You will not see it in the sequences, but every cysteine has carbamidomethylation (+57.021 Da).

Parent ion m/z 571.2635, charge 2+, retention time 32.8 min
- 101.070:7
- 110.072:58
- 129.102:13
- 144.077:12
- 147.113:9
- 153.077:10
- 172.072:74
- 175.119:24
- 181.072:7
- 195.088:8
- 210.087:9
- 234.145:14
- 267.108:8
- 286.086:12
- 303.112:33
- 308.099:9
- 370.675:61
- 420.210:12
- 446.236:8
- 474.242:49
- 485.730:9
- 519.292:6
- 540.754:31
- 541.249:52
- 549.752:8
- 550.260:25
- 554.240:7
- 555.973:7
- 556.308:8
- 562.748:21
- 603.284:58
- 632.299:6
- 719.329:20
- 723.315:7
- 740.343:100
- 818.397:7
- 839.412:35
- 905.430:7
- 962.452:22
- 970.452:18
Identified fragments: y6 = 740.343, b1 = 172.072, y6^2 = 370.675, y5 = 603.284, H immonium = 110.072, y4 = 474.242, y7 = 839.412, b2 = 303.112, y1 = 175.119, parent-17^2 = 562.748, y8 = 970.452, b2-17 = 286.086, a1 = 144.077, y7^2 = 420.210, y8^2 = 485.730, HE internal = 267.108, y6-17 = 723.315, Q immonium = 101.070
Call: (+43.01)-QMVHEGNQR [almost certain]
Modifications: carbamylation on the N-terminus
Chemical formula: C44H72N18O16S
Theoretical neutral mass: 1140.5094 Da
Mass error: +2.6 ppm
Intensity explained: 67%
Backbone bonds with an ion: 6 of 8
Neutral mass: 1140.512 Da
Order not shown by the fragments: G6-Q8

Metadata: The sample comes from Homo sapiens. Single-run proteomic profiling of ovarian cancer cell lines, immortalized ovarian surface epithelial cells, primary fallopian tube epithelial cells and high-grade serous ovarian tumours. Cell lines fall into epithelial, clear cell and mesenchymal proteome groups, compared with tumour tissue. The sample: material: cell line; strain: SNU119. Enzymatic digestion was performed using trypsin. MS2 fragmentation method: HCD.